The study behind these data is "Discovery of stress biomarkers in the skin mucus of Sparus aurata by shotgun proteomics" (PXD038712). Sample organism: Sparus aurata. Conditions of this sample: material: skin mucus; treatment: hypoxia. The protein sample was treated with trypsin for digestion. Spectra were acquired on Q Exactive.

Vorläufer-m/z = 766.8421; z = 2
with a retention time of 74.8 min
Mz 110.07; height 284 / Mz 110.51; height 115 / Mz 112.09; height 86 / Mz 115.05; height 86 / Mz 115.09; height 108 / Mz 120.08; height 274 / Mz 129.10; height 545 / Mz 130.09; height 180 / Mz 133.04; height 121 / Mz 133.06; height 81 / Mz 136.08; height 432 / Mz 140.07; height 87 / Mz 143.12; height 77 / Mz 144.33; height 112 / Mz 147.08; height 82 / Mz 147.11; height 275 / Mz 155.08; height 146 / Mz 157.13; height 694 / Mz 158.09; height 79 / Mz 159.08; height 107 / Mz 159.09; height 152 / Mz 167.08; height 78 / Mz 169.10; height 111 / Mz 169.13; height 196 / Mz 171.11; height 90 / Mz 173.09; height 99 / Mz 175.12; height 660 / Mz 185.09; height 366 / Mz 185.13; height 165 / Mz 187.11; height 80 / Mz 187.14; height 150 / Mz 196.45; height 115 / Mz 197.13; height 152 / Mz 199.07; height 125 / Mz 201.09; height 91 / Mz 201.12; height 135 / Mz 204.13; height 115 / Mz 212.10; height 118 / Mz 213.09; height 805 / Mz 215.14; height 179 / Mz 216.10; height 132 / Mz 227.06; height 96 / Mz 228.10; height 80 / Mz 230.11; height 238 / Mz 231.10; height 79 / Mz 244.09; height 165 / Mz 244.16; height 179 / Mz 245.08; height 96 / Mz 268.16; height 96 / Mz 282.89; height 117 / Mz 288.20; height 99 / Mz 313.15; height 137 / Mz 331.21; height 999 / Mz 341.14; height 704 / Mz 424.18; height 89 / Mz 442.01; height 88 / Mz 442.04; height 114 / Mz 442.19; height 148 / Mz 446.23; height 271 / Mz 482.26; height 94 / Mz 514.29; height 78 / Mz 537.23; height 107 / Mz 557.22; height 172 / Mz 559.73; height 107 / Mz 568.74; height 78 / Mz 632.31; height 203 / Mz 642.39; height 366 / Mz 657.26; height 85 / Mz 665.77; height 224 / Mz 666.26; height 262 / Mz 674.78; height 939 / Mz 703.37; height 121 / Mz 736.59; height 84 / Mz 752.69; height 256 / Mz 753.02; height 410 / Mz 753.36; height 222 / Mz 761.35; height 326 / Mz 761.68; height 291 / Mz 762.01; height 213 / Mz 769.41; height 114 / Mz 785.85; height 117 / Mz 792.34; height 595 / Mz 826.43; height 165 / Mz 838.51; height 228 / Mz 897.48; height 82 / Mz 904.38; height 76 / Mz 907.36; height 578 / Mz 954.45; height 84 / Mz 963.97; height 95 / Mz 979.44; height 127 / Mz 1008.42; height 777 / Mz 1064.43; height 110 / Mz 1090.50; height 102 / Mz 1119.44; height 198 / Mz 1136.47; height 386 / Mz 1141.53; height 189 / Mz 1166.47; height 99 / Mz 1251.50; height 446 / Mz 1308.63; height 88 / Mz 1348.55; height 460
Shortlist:
1) ALPDQTDC[+57.0215]WDGVR [99%]
Molecular formula: C64H97N19O23S; Calculated monoisotopic mass: 1531.6725 Da; Mass error: -1.9 ppm; Matched intensity: 44%; Backbone bonds with an ion: 10 of 12; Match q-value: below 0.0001; Protein: Thymocyte nuclear protein 1 (THYN1, A0A671WS41); Measured neutral mass: 1531.670 Da
Fragment ions: imm(R-NH3) (112.09) | imm(C(cam)) (133.04) | a2 (157.13) | y1-NH3 (158.09) | imm(W) (159.09) | y1 (175.12) | b2 (185.13) | y3 (331.21) | int. PDQ (341.14) | int. PDQT (442.19) | y4 (446.23) | int. PDQTD (557.22) | y9-H2O++ (559.73) | y9++ (568.74) | y5 (632.31) | y11-H2O++ (665.77) | y11-NH3++ (666.26) | y11++ (674.78) | y6 (792.34) | y7 (907.36) | y8 (1008.42) | y9-NH3 (1119.44) | y9 (1136.47) | y10 (1251.50) | y11 (1348.55)